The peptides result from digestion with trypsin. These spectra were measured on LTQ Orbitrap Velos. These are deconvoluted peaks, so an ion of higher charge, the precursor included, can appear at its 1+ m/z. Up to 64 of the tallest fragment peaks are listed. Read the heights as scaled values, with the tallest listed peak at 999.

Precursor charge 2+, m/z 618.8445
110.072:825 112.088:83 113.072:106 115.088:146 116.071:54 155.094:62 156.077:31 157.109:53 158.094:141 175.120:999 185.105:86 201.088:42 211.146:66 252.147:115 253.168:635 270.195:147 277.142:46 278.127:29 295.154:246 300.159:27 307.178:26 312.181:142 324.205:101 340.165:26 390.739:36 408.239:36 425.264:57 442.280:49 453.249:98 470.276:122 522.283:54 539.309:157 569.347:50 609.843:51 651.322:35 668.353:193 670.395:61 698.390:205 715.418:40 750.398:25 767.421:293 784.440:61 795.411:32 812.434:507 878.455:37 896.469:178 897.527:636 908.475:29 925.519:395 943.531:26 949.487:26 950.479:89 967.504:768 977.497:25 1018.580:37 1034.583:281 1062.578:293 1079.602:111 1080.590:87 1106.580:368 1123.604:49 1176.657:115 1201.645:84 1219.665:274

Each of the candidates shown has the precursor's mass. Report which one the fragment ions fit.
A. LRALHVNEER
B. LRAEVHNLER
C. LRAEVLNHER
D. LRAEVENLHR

D, sequence LRAEVENLHR. The matched b and y ions number 6 for A, 10 for B, 10 for C and 16 for D.

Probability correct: 0.99
Peak labels:
- y1, 175.12
- Imm-H, 110.07
- y8, 967.50
- a8, 897.53
- b2-NH3, 253.17
- b7, 812.43
- b8, 925.52
- y9-NH3, 1106.58
- y6, 767.42
- b9, 1062.58
- a9, 1034.58
- y2-NH3, 295.15
- b6, 698.39
- y5, 668.35
- y7, 896.47
- y4, 539.31
- b2, 270.20
- y2, 312.18
- y1-NH3, 158.09
- b4, 470.28
- b3-NH3, 324.21
- b4-NH3, 453.25
- y8-NH3, 950.48
- Imm-R-NH3, 112.09
- a7, 784.44
- a6, 670.40
- y3, 425.26
- y4-NH3, 522.28
- y1-H2O, 157.11
- p-H2O++, 609.84
- b5, 569.35
- a4, 442.28
- y9, 1123.60
- AE internal, 201.09
- y7-H2O, 878.46
- y3-NH3, 408.24
- y5-NH3, 651.32
- b7-NH3, 795.41
- AEV internal, 300.16
- y8-H2O, 949.49
- y6-NH3, 750.40